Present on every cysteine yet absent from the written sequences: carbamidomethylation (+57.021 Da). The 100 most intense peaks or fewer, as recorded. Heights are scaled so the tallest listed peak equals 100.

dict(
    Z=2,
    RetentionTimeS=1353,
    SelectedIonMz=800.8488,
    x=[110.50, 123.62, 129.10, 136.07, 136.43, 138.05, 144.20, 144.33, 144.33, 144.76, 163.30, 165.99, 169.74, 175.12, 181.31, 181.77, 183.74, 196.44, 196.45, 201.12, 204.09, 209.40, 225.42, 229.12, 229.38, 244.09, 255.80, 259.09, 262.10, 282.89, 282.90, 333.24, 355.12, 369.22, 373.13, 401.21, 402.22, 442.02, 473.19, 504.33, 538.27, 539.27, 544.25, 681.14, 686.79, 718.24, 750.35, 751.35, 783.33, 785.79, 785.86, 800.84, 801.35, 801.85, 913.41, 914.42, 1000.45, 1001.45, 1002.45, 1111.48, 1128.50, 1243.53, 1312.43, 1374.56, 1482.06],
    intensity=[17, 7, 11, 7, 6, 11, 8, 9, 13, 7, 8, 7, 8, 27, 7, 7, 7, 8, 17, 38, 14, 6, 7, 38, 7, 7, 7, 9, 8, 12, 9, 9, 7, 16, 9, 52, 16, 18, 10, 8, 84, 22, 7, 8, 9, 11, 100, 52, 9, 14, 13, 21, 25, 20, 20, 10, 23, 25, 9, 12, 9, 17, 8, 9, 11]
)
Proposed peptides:
* VEEDQSYPDHPER, probability 0.99
PTMs: none
Monoisotopic mass: 1599.6801 Da
Matched intensity: 65%
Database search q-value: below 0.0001
Measured neutral mass: 1599.683 Da
Ions assigned: {"750.35": "y6", "538.27": "y4", "751.35": "y6 isotope", "401.21": "y3", "229.12": "b2", "201.12": "a2", "175.12": "y1", "801.35": "parent++ isotope", "1001.45": "y8 isotope", "1000.45": "y8", "539.27": "y4 isotope", "800.84": "parent++", "801.85": "parent++ 2nd isotope", "913.41": "y7", "1243.53": "y10", "402.22": "y3 isotope", "1111.48": "y9-NH3", "473.19": "b4", "914.42": "y7 isotope", "1002.45": "y8 2nd isotope", "259.09": "internal EE", "1128.50": "y9", "686.79": "y11++", "373.13": "internal EDQ", "355.12": "internal EDQ-H2O", "244.09": "internal DQ", "136.07": "Y immonium"}

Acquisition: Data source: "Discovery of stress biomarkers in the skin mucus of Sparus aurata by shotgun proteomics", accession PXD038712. Organism(s): Sparus aurata. Gilthead seabream were exposed to mild and more intense levels of different stressors (overcrowding, repeated net-handling, hypoxia) in triplicate tanks, with four fish per tank sampled. Skin mucus proteomes were profiled by shotgun proteomics to find minimally invasive stress biomarkers and stress-related pathway changes. Sample conditions: material: skin mucus; treatment: hypoxia. The digesting enzyme was trypsin. Acquisition instrument: Q Exactive.